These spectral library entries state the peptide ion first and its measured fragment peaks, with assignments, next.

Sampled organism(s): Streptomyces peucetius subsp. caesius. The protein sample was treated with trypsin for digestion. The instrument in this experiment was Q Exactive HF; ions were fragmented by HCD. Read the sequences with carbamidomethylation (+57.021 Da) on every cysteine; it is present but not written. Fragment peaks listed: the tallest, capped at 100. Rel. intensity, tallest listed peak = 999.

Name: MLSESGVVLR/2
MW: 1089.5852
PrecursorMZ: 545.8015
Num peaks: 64
84.081 44
86.097 514 Imm-L/I
87.829 19
88.040 24
94.049 41
104.053 336 Imm-M
110.072 36
120.081 114
129.103 60 internal GV-CO
130.066 26
131.118 38
143.118 31
147.113 38
148.840 24
157.098 41 internal GV
169.135 31
172.116 359
173.116 23
175.087 49
175.119 183 y1
181.061 96
185.130 24
189.088 38 internal SE-CO
199.181 29
201.124 36 internal LS
215.138 27
217.083 41 internal SE
217.137 999 a2
217.161 46
219.133 31
224.213 111
235.108 218
238.083 38
245.132 215 b2
270.181 36
271.178 31 y2-NH3
284.199 26
288.202 45 y2
301.516 59
310.177 29
332.163 65 b3
334.575 21
339.002 21
347.100 25
370.247 24 y3-NH3
387.271 36 y3
387.405 23
485.276 25
543.361 117 y5
571.823 23
578.309 29
616.341 60
630.392 330 y6
709.353 90
729.375 27
744.406 49
749.397 30
759.437 138 y7
820.423 41
822.436 56
828.459 33 y8-H2O
846.467 803 y8
959.552 80 y9
992.540 44
Conf.: 0.99

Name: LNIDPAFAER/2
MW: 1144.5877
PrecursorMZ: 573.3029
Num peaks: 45
82.497 16
86.091 26
86.097 491 Imm-L/I
140.311 14
141.102 33 internal PA-CO
155.118 23
158.672 17
169.097 40 internal PA
173.129 86
175.119 107 y1
183.113 180
200.139 114 a2
201.124 35
211.108 146 b2-NH3
224.435 31
224.462 39
228.134 609 b2
296.197 150
301.505 33
316.162 18
322.212 26
324.194 26 b3-NH3
341.220 27 b3
343.161 42 internal NID
345.683 78 y6(2+)
358.175 16 y3-NH3
375.200 32 y3
439.219 24 b4-NH3
522.264 60 y4
523.261 16
569.319 41
593.302 59 y5
595.148 20
617.845 42
630.317 17
666.371 44
673.340 33 y6-NH3
690.358 999 y6
701.788 15
805.384 181 y7
918.473 98 y8
919.463 38
1032.508 33 y9
1033.528 17
1052.507 19
Conf.: 0.99

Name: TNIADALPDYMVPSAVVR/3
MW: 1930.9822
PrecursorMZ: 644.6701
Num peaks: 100
136.076 260 Imm-Y
141.102 39
143.118 31 internal AV-CO
155.082 36
157.097 29 internal PS-CO
157.134 45 internal IA-CO
159.092 31
167.081 34 internal PS-H2O
170.060 37
171.112 53 internal AV
173.128 72
175.119 265 y1
181.061 22
183.150 50 internal LP-CO
185.092 79 internal PS
185.128 35 internal IA
187.071 30 internal AD
197.127 46 internal VP
200.139 43 internal NI-CO
201.123 31
211.144 29 internal LP
212.103 61
213.086 172 internal PD
213.159 27
215.140 30
216.098 173 b2
226.118 61
228.134 44 internal NI
229.093 46
229.154 85
230.113 26
235.107 27
238.119 32 internal PSA-H2O
256.128 56 internal PSA
257.161 39 y2-NH3
258.108 47 internal ADA
258.143 35 internal SAV
268.164 36
270.180 51 internal AVV
276.133 23
299.172 27 internal NIA
300.155 41 internal IAD
301.520 82
303.176 53
314.694 114 y6(2+)
325.189 32
326.171 32 internal LPD
327.202 55
329.182 57 b3
342.176 22
348.155 38
355.196 67 internal VPSA
369.224 28
371.143 38
376.151 118 internal PDY
403.469 26
414.196 22 internal NIAD
444.292 54 y4
454.265 28 internal PSAVV
460.250 55
480.197 27
482.268 27
485.307 29
507.197 32
513.315 21 y5-H2O
515.234 22
531.325 141 y5
568.269 44 b6-H2O
569.262 35 b6-NH3
586.282 77 b6
610.367 40 y6-H2O
611.353 76 y6-NH3
613.375 21
628.378 999 y6
628.497 34
630.372 57
646.327 235
654.863 24
661.360 23
664.326 32
681.355 37 b7-H2O
682.343 70 b7-NH3
690.372 24
699.367 138 b7
723.448 28
727.446 160 y7
730.370 22
771.415 30
810.932 25
836.533 44
858.481 77 y8
911.439 41 b9
912.459 25
1021.542 39 y9
1029.495 22
1045.494 28
1074.512 25 b10
1095.600 23
1233.612 48 y11
1620.116 22
Conf.: 0.99

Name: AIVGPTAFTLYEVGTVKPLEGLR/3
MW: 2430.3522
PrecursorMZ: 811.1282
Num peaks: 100
169.134 160
171.113 176 internal GL
173.093 58 internal TA
175.120 174 y1
181.097 174 internal PT-H2O
183.113 70 internal TV-H2O
185.129 999 b2
185.166 71
187.144 79 internal TL-CO
197.129 160 internal TL-H2O
199.108 146 internal PT
200.140 96
201.123 81 internal TV
215.139 91 internal TL
228.135 141
231.113 66
238.119 273 internal GPT-H2O
239.175 83
240.135 58
242.150 56
252.135 151 internal PTA-H2O
254.150 68 internal VGP
256.129 165 internal GPT
266.186 51 b3-H2O
270.146 137 internal PTA
281.162 63
284.197 106 b3
293.114 99 internal YE
298.176 100
299.175 76
301.511 77
302.150 82 internal TAF-H2O
309.156 138
313.224 60 a4
315.167 58
320.162 63 internal TAF
327.168 109 internal GPTA
337.187 116
341.220 108 b4
344.200 102
345.226 293 y3
389.219 69
406.198 52 internal LYE
408.224 91
417.216 85 internal PTAF
426.235 64
428.247 60
446.237 84
456.225 100
474.243 66
497.275 55
500.253 74
507.250 70
518.259 52 internal PTAFT
535.321 55 y10(2+)
557.271 71
583.311 79
584.857 98 y11(2+)
613.336 63
631.341 70 internal PTAFTL
649.880 53
654.341 104
670.361 96
671.429 135
684.405 868 y6
688.361 56
697.718 55
698.375 56
725.382 113
730.909 222 y13(2+)
787.452 205 y14(2+)
788.443 57
837.975 198 y15(2+)
838.480 229 y15(2+) isotope
872.447 105
911.532 351
912.009 244
923.457 58
947.033 162 y17(2+)
947.532 221 y17(2+) isotope
948.517 53
988.535 61 y18-H2O(2+)
997.553 109 y18(2+)
1005.487 73
1012.621 211 y9
1030.523 67
1042.543 140
1046.082 112 y19(2+)
1052.611 61 y10-NH3
1069.638 959 y10
1074.586 126 y20(2+)
1075.093 190 y20(2+) isotope
1124.632 79
1168.707 465 y11
1279.721 56
1297.747 438 y12
1460.811 506 y13
1573.902 210 y14
1674.941 195 y15
1821.984 53
Conf.: 0.99

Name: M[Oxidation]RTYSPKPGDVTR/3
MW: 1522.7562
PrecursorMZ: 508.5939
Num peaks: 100
110.072 106
112.088 58 Imm-R-NH3
115.087 41
116.071 39
120.081 111
127.087 33
129.092 46
129.102 847
136.076 92 Imm-Y
143.118 53
145.098 73
147.113 44
155.082 98
158.093 53 y1-NH3
159.077 177
167.094 51
171.114 33
173.092 141
175.119 341 y1
185.165 245
186.125 57
200.105 41
201.124 31
213.100 97
213.160 166
226.119 41
226.155 380
226.230 49
230.113 154
232.141 46
233.165 115
246.156 32
259.141 39 y2-NH3
260.155 166
270.109 72 internal PGD
276.168 56 y2
288.120 65
301.152 83
305.638 36
319.141 32 b5-H2O(2+)
322.672 323 y6(2+)
324.132 52
328.149 42 b5(2+)
341.188 49
369.177 44 internal PGDV
375.237 208 y3
378.189 35
394.734 48
402.720 95
404.218 35
409.217 37
416.302 40
437.214 31
452.255 53
467.229 41
487.257 38
490.267 55 y4
499.298 34
499.791 39
503.270 31
504.259 58 b4-CH4SO
515.756 53
519.302 60
542.281 46
543.274 35
547.284 264 y5
549.279 46
557.280 37
563.298 74
568.259 68 b4
573.283 68
591.289 207 b5-CH4SO
614.327 51
615.362 65
618.359 172
621.308 43
626.316 42 y6-H2O
627.289 159
634.340 49
637.277 131 b5-H2O
644.337 999 y6
655.287 360 b5
683.426 31
688.344 80 b6-CH4SO
705.369 99
714.351 38
717.428 113
727.416 59
749.329 33
755.372 76
769.366 36
772.441 57 y7
773.413 53
787.408 105
788.467 102
789.443 32
804.436 41
816.437 177 b7-CH4SO
843.471 52
859.502 45
Conf.: 0.99